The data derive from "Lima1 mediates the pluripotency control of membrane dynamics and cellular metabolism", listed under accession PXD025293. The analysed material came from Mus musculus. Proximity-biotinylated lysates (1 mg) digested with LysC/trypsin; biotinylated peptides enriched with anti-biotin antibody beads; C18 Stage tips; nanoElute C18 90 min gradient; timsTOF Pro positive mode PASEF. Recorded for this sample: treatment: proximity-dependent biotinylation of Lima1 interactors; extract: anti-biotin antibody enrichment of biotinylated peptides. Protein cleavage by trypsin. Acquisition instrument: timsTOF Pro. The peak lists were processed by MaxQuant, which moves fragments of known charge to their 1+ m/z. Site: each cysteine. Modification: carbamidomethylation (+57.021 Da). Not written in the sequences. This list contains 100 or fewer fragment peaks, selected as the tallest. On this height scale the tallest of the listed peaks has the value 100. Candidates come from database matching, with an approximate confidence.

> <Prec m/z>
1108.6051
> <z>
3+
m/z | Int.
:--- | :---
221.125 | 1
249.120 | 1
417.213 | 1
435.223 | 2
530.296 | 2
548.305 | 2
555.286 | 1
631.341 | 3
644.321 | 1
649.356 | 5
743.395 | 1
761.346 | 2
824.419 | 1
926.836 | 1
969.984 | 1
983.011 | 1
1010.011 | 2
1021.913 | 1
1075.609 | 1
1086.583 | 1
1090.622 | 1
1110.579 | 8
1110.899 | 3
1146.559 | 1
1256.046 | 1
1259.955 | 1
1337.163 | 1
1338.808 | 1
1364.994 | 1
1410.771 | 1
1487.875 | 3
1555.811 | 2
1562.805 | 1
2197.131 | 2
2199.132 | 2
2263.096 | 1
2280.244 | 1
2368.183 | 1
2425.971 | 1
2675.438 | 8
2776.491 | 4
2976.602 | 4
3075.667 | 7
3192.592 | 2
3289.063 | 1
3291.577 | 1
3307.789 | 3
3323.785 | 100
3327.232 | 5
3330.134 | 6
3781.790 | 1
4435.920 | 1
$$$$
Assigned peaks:
mz,ion
2675.44,y26+
2776.49,y27+ +T
2976.60,y29+ +SI
3075.67,y30+ +V
249.12,b2+ +TF
435.22,b4+ +VS
548.31,b5+ +I
649.36,b6+ +T
417.21,b4-H2O+
530.30,b5-H2O+
631.34,b6-H2O+
221.13,a2+
3323.79,p+
Match: TFVSITPAEVGVLVGKDRSSFFVNGLTLGGQK (prob. 0.60)